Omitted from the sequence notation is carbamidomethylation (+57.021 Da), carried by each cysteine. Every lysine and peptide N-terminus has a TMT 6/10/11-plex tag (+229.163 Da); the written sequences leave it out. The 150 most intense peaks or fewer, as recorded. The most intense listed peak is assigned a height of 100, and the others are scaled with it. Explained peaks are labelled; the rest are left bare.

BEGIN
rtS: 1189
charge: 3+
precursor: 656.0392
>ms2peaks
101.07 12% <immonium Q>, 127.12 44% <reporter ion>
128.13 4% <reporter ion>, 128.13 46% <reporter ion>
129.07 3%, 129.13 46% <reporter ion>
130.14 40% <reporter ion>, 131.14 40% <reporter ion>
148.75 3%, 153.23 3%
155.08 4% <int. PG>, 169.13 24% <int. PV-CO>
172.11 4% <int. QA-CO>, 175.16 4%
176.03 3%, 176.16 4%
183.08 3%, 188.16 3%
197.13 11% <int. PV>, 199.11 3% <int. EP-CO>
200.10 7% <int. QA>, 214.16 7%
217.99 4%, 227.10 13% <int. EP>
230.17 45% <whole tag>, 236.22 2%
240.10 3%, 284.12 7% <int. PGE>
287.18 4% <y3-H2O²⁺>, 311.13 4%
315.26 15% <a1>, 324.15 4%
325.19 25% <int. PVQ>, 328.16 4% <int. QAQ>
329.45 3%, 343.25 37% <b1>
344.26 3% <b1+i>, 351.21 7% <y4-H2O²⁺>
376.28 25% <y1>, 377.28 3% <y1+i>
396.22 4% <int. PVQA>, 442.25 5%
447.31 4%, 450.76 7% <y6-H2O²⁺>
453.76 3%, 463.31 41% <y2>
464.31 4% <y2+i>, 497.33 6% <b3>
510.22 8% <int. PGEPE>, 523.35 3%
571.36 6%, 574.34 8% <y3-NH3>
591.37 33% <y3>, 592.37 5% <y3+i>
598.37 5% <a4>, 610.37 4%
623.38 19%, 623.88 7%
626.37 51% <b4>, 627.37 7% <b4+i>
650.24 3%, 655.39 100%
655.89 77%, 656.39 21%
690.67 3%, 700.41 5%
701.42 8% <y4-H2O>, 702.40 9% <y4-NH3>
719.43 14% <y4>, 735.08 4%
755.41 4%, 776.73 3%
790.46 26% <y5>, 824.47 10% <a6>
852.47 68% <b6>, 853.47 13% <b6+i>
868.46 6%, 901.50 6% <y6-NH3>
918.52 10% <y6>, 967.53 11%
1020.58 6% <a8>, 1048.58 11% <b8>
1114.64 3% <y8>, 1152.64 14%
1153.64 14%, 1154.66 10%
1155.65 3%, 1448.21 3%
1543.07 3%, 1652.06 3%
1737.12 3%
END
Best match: LPGEPEPVQAQQSK - very strong
Mods: only the fixed ones | Elemental formula: C81[13C]8H146N20[15N]2O27 | Calculated mass: 1965.0937 Da | Share of listed intensity explained: 68% | Bond coverage: 10 of 13 | Source protein: Eukaryotic translation initiation factor 3 subunit G (EIF3G, A0A8V0XH34) | Organism: Gallus gallus | Measured neutral mass: 1965.096 Da | Stretches of unproven order: P2-G3, P5-E6, P7-V8

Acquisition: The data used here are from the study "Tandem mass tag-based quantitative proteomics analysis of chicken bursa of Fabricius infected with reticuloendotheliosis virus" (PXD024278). Sample: Gallus gallus. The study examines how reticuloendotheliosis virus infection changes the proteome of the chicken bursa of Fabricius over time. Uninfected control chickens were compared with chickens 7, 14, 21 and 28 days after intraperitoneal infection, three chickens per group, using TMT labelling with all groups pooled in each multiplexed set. Enzyme used for proteolysis: trypsin. Spectra were acquired by HCD fragmentation; the instrument was Q Exactive Plus.